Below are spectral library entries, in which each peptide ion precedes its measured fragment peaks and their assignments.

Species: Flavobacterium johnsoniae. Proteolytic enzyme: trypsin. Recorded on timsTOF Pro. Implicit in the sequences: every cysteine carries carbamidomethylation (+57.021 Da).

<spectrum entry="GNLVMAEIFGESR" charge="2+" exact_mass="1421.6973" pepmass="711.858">
<masses>257.416 269.114 279.096 287.137 294.178 318.180 340.201 350.133 354.163 368.195 377.204 384.224 398.167 403.190 416.196 417.253 422.243 423.327 426.150 430.203 439.226 441.210 448.222 449.215 470.247 471.240 480.203 487.234 497.233 525.022 526.256 530.322 533.236 542.284 546.325 559.248 568.269 583.329 584.293 586.297 594.990 595.280 598.294 618.348 618.864 626.867 627.370 627.850 629.307 639.342 640.251 643.413 650.311 657.356 661.875 668.822 673.339 688.403 694.837 699.308 703.916 704.875 708.371 718.396 756.499 760.330 763.389 779.455 783.373 796.439 808.425 821.425 831.480 837.396 837.419 838.417 848.443 856.582 865.525 867.917 875.500 883.479 891.985 893.505 902.539 908.447 983.489 984.632 1017.545 1021.471 1022.549 1039.488 1040.492 1041.478 1120.597 1138.575 1141.558 1180.620 1195.702 1253.721</masses>
<heights>12 12 12 20 9 13 10 9 10 13 14 37 16 10 9 11 10 12 9 11 9 9 24 9 10 13 15 15 19 16 14 13 10 9 14 16 34 14 12 11 19 59 10 17 12 12 19 15 22 10 11 53 19 10 13 10 14 18 16 20 13 13 20 17 84 11 9 11 13 9 11 9 12 12 15 35 18 16 9 11 9 20 13 32 10 66 11 9 51 11 9 66 89 25 9 23 11 29 100 17</heights>
<assignment>"" "" "" "" "" "" "" "" "" "" "" "b4" "" "" "" "" "" "" "" "y4-18" "" "" "y4" "" "" "" "" "" "" "" "" "" "" "" "" "" "" "" "" "b6" "" "y5" "" "" "" "" "" "" "" "" "" "" "" "" "" "" "" "" "" "" "" "" "y6" "" "" "" "" "" "" "" "" "" "" "" "y7" "" "" "" "" "" "" "" "" "" "" "y8" "" "" "" "y9-18" "" "y9" "" "" "" "y10" "" "" "" ""</assignment>
</spectrum>
Match probability: 99%

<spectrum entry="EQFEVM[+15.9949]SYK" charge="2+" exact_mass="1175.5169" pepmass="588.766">
<masses>277.118 294.140 297.151 310.172 336.128 345.679 361.137 369.159 369.183 370.133 371.151 375.164 387.165 397.206 453.168 460.716 463.245 481.243 483.644 493.747 506.217 516.206 516.231 521.266 537.247 544.245 546.484 568.785 570.255 576.169 578.143 579.317 580.254 583.207 610.252 625.310 630.269 643.318 708.362 734.332 755.347 758.288 772.357 773.355 778.408 819.448 828.416 835.422 846.434 855.418 856.433 901.415 919.423 920.437 921.423 934.510 947.489 956.415 969.451 979.506 1030.479 1031.567 1033.934</masses>
<heights>30 21 8 32 10 15 15 23 14 9 13 19 42 13 12 19 14 29 6 20 12 20 23 14 21 35 8 16 12 4 4 17 21 6 23 6 10 47 16 15 14 10 68 71 9 3 9 10 7 24 28 18 89 100 9 13 9 7 7 8 9 10 5</heights>
<assignment>"" "" "" "y2" "" "" "" "" "" "" "" "" "b3-18" "y3" "" "" "" "" "" "" "" "b4-18" "" "" "" "y4" "" "" "" "" "" "y5-64" "prec-17^2" "" "" "y5-18" "" "y5" "y6-64" "" "" "" "y6" "" "" "" "" "" "" "" "" "y7-18" "y7" "" "" "" "" "" "" "" "" "" ""</assignment>
</spectrum>
Match probability: 99%